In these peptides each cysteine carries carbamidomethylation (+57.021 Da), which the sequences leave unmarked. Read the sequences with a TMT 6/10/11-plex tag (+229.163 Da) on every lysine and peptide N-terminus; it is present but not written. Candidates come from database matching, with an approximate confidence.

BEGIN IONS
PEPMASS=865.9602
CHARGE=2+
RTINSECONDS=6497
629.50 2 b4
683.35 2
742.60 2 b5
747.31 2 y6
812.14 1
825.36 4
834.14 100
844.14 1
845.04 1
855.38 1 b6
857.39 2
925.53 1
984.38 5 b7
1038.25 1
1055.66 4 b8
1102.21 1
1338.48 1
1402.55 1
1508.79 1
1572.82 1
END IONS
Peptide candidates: {"VGNEIIEAPM[+15.9949]AWR": "75%", "VGNEIIEAP[+15.9949]MAWR": "15%"}
Too few site-determining ions to place the modification firmly.
Source protein: Glycine amidinotransferase, mitochondrial (GATM, P50440) | Position in protein: 175-187 | Protein's organism: Homo sapiens | Observed mass: 1729.906 Da

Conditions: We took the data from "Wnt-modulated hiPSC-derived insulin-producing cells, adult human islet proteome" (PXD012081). Origin (species): Homo sapiens. Sample conditions: run type: fraction series; material: hiPSC-derived pancreatic endocrine cells and adult pancreatic islets (mixed in TMT pool); extract: basic pH reversed-phase peptide fraction. The digestion used trypsin. Run on Orbitrap Fusion, fragmented with CID. The fragment scans are low resolution (about ±0.5 m/z).